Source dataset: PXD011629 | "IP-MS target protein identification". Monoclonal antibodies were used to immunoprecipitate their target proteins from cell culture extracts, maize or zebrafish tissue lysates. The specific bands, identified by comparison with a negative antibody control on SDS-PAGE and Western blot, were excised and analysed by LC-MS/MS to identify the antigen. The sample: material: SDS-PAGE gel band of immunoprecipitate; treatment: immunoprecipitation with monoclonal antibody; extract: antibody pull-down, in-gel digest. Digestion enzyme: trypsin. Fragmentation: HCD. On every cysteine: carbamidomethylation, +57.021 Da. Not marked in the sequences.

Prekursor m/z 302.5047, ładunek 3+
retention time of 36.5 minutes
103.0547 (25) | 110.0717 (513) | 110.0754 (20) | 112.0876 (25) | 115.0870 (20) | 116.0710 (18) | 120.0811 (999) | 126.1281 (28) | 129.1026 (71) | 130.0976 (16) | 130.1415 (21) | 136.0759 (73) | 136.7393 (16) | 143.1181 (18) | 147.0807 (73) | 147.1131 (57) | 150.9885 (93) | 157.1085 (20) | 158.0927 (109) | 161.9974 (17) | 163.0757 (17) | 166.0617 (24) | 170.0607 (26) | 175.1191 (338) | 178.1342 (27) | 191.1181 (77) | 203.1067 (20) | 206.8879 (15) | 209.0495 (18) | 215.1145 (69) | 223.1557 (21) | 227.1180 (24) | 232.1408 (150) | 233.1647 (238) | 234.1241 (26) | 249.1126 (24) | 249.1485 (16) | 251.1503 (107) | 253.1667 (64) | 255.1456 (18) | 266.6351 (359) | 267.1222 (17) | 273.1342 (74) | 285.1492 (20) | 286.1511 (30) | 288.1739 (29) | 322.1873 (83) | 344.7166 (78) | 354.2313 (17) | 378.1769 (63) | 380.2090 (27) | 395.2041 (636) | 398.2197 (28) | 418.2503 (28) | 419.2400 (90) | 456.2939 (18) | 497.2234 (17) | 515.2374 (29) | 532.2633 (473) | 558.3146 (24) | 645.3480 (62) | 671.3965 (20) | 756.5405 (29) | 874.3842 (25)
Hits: {"LFLHYGR": "99%"}
Modified residues: none | Calculated monoisotopic mass: 904.4919 Da | Bond coverage: 5 of 6 | Stretches of unproven order: L1-F2
Fragment assignments:
120.0811 → imm F
395.2041 → y3
110.0717 → imm H
532.2633 → y4
266.6351 → y4^2
175.1191 → y1
233.1647 → a2
232.1408 → y2
158.0927 → y1-17
251.1503 → internal LH
136.0759 → imm Y
215.1145 → y2-17
378.1769 → y3-17
645.3480 → y5
515.2374 → y4-17
398.2197 → internal FLH
112.0876 → imm R-17
223.1557 → internal LH-28
157.1085 → y1-18